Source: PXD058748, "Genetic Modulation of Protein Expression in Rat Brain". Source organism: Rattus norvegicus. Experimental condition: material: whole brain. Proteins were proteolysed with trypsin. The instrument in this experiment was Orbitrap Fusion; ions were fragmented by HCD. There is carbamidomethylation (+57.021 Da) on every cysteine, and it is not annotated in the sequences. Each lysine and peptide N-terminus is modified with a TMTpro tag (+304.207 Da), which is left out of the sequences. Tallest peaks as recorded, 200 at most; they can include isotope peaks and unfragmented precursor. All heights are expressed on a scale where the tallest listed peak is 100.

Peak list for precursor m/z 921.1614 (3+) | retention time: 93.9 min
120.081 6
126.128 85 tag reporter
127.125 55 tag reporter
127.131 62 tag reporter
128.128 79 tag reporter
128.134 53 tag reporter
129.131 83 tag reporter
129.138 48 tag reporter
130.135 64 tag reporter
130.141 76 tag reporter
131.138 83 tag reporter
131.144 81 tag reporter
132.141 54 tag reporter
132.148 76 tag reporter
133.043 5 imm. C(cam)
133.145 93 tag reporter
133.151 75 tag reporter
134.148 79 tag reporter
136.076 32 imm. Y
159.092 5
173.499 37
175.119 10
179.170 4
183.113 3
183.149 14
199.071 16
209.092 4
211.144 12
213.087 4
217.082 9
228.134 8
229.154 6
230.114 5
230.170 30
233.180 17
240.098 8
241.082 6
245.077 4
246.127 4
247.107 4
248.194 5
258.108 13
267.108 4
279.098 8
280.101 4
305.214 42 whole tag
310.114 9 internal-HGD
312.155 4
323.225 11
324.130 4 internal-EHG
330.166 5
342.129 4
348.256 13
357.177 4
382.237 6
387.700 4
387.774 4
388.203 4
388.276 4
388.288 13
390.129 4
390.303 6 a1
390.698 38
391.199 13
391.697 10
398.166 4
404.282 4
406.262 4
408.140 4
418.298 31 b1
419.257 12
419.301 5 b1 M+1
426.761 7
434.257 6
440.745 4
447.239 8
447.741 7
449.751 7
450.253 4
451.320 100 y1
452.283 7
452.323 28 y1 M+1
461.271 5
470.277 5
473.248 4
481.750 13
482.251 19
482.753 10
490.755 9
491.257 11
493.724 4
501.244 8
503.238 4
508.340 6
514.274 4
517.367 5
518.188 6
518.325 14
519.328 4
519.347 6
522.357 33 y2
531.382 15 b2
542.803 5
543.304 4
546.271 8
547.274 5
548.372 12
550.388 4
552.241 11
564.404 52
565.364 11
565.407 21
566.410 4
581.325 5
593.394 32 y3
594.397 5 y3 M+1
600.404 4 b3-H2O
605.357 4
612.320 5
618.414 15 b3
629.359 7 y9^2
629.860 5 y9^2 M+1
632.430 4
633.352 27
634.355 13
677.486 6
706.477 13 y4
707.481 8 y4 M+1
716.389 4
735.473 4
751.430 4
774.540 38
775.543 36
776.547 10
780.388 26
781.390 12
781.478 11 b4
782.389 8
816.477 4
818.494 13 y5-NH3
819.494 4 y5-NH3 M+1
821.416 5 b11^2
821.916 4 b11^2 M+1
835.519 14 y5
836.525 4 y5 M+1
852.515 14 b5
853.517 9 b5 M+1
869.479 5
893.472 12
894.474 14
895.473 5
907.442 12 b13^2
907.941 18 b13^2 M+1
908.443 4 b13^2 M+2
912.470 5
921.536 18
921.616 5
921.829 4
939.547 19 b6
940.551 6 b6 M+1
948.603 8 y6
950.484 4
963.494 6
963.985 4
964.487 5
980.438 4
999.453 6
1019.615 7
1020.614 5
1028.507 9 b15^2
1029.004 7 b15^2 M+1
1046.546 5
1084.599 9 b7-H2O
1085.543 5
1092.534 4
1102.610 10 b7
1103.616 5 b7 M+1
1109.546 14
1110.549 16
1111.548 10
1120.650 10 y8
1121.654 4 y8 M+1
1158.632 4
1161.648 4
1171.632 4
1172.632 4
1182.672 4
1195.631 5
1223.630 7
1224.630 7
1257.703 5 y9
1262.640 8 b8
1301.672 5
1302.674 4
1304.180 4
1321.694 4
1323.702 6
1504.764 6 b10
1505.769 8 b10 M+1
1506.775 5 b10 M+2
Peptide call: LLSYASYCIEHGDLELAAK (very high)
Mods: only the fixed ones | Error: -1.1 ppm | Matched intensity: 60% | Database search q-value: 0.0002 | Source protein: MICOS complex subunit MIC60 (Immt, A0A8I6A9C1) | Location: 691-709 | Protein's organism: Rattus norvegicus | Residues the ladder does not order: I9-E10, G12-D13
Likely co-fragmented peptide: NVDM[Oxidation]LSELVQEYDEPILK (3+, m/z 920.49): b2 (518.33), y2 (564.40), b3 (633.35), y3 (677.49), y4 (774.54), b4 (780.39), b5 (893.47), b7 (1109.55), b9 (1321.69)